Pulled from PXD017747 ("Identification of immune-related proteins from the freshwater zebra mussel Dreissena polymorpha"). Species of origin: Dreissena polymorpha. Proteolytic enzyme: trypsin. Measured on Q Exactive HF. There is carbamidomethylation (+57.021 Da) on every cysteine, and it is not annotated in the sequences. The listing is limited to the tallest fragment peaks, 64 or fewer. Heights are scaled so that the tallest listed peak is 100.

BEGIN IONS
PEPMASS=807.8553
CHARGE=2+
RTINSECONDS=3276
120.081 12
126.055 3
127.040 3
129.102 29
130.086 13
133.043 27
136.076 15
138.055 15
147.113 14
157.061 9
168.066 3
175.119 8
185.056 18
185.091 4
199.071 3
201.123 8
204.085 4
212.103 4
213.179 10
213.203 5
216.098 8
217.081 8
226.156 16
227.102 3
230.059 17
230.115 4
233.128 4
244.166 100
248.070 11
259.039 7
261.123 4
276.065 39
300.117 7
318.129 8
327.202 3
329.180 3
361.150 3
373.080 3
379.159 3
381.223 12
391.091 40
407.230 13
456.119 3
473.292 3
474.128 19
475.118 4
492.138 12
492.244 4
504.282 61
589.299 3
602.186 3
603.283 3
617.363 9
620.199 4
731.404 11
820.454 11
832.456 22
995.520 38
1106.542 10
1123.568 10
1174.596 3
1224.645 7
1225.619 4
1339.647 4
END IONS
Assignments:
- 129.102: y1-H2O+
- 130.086: y1-NH3+
- 133.043: a1+
- 136.076: Imm-Y
- 147.113: y1+
- 199.071: int. DT-H2O
- 212.103: int. TQ-H2O
- 216.098: int. TN
- 217.081: int. DT
- 226.156: y2-H2O+
- 230.115: int. TQ
- 233.128: int. PY-CO
- 244.166: y2+
- 248.070: a2+
- 261.123: int. PY
- 276.065: b2+
- 329.180: int. TNL
- 361.150: int. YTN-H2O
- 373.080: b3-H2O+
- 379.159: int. YTN
- 391.091: b3+
- 407.230: y3+
- 474.128: b4-H2O+
- 492.138: b4+
- 492.244: int. YTNL
- 504.282: y4+
- 602.186: b5-H2O+
- 617.363: y5+
- 620.199: b5+
- 731.404: y6+
- 832.456: y7+
- 995.520: y8+
- 1106.542: y9-NH3+
- 1123.568: y9+
- 1339.647: y11+
Match: CDDTQYTNLPYPK
Est. probability: 0.99
Other possibilities: nothing close
Formula: C70H103N17O25S | Mass error: -4.4 ppm | Share of listed intensity explained: 74% | Backbone bonds with an ion: 11 of 12 | From protein: Uncharacterized protein (DPMN_045243, A0A9D4D5V9) | Position in protein: 54-66 | Species: Dreissena polymorpha